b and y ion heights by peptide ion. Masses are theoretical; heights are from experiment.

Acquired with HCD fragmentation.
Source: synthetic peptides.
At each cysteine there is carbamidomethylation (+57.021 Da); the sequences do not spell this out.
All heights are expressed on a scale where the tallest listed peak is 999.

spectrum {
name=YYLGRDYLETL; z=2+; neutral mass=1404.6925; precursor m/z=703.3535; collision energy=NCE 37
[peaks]
'132.1019','579' y1+;
'233.1496','999' y2+;
'327.1339','456' b2+;
'362.1922','18' y3+;
'384.6874','18' b6++;
'440.2180','35' b3+;
'653.3406','105' b5+;
'768.3675','614' b6+;
'909.4677','35' y7+;
'931.4308','543' b7+;
'966.4891','508' y8+;
'1044.5149','473' b8+;
'1079.5731','771' y9+;
'1173.5575','754' b9+;
'1242.6365','140' y10+;
'1274.6052','35' b10+
}

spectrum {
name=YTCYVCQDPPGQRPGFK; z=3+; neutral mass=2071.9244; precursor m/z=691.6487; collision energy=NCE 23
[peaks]
'265.1183','194' b2+;
'425.1489','83' b3+;
'492.2747','999' y9++;
'549.7881','28' y10++;
'588.2123','42' b4+;
'613.8174','28' y11++;
'687.2807','69' b5+;
'693.8328','278' y12++;
'743.3670','250' y13++;
'824.8987','305' y14++;
'886.4894','42' y8+;
'904.9140','597' y15++;
'955.4378','125' y16++;
'983.5421','194' y9+;
'1090.3969','153' b8+
}

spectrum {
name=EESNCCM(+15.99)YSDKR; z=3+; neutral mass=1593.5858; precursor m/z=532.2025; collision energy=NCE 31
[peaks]
'152.1106','20' y2++;
'175.1190','160' y1+;
'253.1401','70' y4++;
'259.0925','90' b2+;
'303.2139','639' y2+;
'334.6718','100' y5++;
'408.1895','120' y6++;
'418.2408','50' y3+;
'488.2048','430' y7++;
'505.2729','290' y4+;
'568.2201','999' y8++;
'625.2416','310' y9++;
'668.3362','140' y5+;
'668.7576','709' y10++;
'815.3716','100' y6+;
'975.4023','70' y7+
}

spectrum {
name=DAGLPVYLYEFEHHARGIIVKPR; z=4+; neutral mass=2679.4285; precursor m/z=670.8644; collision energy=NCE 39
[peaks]
'175.1190','280' y1+;
'187.0713','689' b2+;
'244.0928','999' b3+;
'272.1717','150' y2+;
'357.1768','40' b4+;
'400.2667','50' y3+;
'469.8165','30' y8++;
'499.3351','30' y4+;
'505.3351','50' y9++;
'573.8646','120' y10++;
'642.3940','360' y11++;
'655.6987','50' y16+++;
'706.9153','70' y12++;
'780.4495','330' y13++;
'782.5247','80' y7+;
'844.9708','240' y14++;
'926.5024','639' y15++;
'983.0445','290' y16++;
'1064.5762','440' y17++;
'1114.1104','50' y18++
}

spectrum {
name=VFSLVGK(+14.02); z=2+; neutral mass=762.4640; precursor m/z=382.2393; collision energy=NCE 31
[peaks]
'161.1284','110' y1+;
'218.1499','430' y2+;
'247.1441','100' b2+;
'317.2183','370' y3+;
'334.1761','20' b3+;
'430.3024','130' y4+;
'517.3344','999' y5+;
'664.4028','410' y6+
}

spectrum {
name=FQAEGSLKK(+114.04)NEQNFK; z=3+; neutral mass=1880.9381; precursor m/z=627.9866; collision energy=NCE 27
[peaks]
'147.1128','20' y1+;
'276.1343','360' b2+;
'294.1812','40' y2+;
'347.1714','70' b3+;
'408.2242','40' y3+;
'476.2140','10' b4+;
'536.2827','40' y4+;
'575.3042','50' y8++;
'631.8462','20' y9++;
'665.3253','20' y5+;
'675.3622','40' y10++;
'703.8730','200' y11++;
'768.3943','170' y12++;
'779.3682','70' y6+;
'794.8893','40' b13++;
'803.9128','999' y13++;
'867.9421','60' y14++;
'868.4235','90' b14++;
'1021.5061','60' y7+;
'1149.6011','20' y8+
}

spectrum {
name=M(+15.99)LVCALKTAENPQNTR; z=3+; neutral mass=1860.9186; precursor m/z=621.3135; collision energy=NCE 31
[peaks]
'175.1190','120' y1+;
'261.1267','460' b2+;
'276.1666','20' y2+;
'308.1641','380' y5++;
'360.1952','480' b3+;
'390.2096','140' y3+;
'518.2681','130' y4+;
'567.2883','30' b10++;
'579.7968','190' y10++;
'591.2629','60' b5+;
'615.3209','999' y5+;
'636.3387','70' y11++;
'671.8573','120' y12++;
'704.3470','50' b6+;
'729.3638','370' y6+;
'751.8726','889' y13++;
'801.4069','699' y14++;
'857.9489','170' y15++;
'858.4064','360' y7+;
'929.4435','310' y8+;
'1030.4912','519' y9+;
'1133.5693','20' b10+;
'1158.5862','140' y10+;
'1342.7074','30' y12+
}

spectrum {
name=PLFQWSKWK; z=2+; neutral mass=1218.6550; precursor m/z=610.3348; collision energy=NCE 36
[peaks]
'147.1128','270' y1+;
'211.1441','999' b2+;
'333.1921','440' y2+;
'358.2125','180' b3+;
'461.2871','230' y3+;
'486.2711','230' b4+;
'505.2664','80' y7++;
'548.3191','340' y4+;
'561.8083','30' y8++;
'672.3504','80' b5+;
'734.3984','529' y5+;
'759.3824','30' b6+;
'862.4570','210' y6+;
'887.4774','40' b7+;
'1009.5254','749' y7+;
'1122.6095','200' y8+
}

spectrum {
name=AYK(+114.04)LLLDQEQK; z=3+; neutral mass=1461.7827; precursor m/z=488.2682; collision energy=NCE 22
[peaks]
'147.1128','70' y1+;
'235.1077','110' b2+;
'239.1264','20' b3++;
'266.6399','30' y4++;
'275.1714','60' y2+;
'295.6685','40' b4++;
'324.1534','80' y5++;
'352.2105','130' b5++;
'380.6954','280' y6++;
'404.2140','60' y3+;
'408.7525','80' b6++;
'437.2375','40' y7++;
'466.2660','20' b7++;
'477.2456','130' b3+;
'493.7795','30' y8++;
'532.2725','200' y4+;
'590.3297','340' b4+;
'614.8484','500' y9++;
'647.2995','999' y5+;
'696.3801','130' y10++;
'703.4138','589' b5+;
'760.3835','779' y6+;
'816.4978','80' b6+;
'873.4677','110' y7+;
'931.5247','20' b7+;
'986.5517','20' y8+
}